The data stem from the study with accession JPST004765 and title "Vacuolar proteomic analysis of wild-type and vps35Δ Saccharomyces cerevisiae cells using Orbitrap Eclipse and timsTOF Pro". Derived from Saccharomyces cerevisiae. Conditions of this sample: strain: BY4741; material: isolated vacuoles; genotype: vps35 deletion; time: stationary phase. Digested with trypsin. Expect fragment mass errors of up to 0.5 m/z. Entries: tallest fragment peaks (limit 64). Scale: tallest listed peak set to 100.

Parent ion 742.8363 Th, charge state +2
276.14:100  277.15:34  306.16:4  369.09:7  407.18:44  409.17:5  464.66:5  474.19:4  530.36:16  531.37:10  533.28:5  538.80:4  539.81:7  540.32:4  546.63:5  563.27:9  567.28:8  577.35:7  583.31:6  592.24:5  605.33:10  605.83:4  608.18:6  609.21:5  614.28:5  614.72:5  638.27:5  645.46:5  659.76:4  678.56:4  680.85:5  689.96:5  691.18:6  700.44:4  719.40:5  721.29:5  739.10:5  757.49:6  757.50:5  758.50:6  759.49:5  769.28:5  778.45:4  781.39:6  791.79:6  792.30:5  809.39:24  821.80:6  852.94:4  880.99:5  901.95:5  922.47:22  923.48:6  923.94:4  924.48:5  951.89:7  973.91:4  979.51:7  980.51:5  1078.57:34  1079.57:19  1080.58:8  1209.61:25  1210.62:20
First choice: GEGHWEILGVMPC[Carbamidomethyl] (confidence 99%)
Formula: C65H97N17O19S2 | Calculated monoisotopic mass: 1483.6588 Da | Precursor error: -0.5 ppm | Bond coverage: 6 of 12 | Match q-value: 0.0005 | Order not shown by the fragments: G1-W5, E6-I7, P12-C13
What each peak is:
276.14:100 [y2]  277.15:34 [none]  306.16:4 [none]  369.09:7 [none]  407.18:44 [y3]  409.17:5 [none]  464.66:5 [none]  474.19:4 [none]  530.36:16 [none]  531.37:10 [none]  533.28:5 [none]  538.80:4 [none]  539.81:7 [none]  540.32:4 [none]  546.63:5 [none]  563.27:9 [y5]  567.28:8 [b5]  577.35:7 [none]  583.31:6 [none]  592.24:5 [none]  605.33:10 [b11++]  605.83:4 [none]  608.18:6 [none]  609.21:5 [none]  614.28:5 [none]  614.72:5 [none]  638.27:5 [none]  645.46:5 [none]  659.76:4 [none]  678.56:4 [none]  680.85:5 [none]  689.96:5 [none]  691.18:6 [none]  700.44:4 [none]  719.40:5 [none]  721.29:5 [none]  739.10:5 [none]  757.49:6 [none]  757.50:5 [none]  758.50:6 [none]  759.49:5 [none]  769.28:5 [none]  778.45:4 [none]  781.39:6 [a7]  791.79:6 [none]  792.30:5 [none]  809.39:24 [b7]  821.80:6 [none]  852.94:4 [none]  880.99:5 [none]  901.95:5 [none]  922.47:22 [b8]  923.48:6 [b8 iso1]  923.94:4 [none]  924.48:5 [none]  951.89:7 [none]  973.91:4 [none]  979.51:7 [b9]  980.51:5 [b9 iso1]  1078.57:34 [b10]  1079.57:19 [b10 iso1]  1080.58:8 [none]  1209.61:25 [b11]  1210.62:20 [b11 iso1]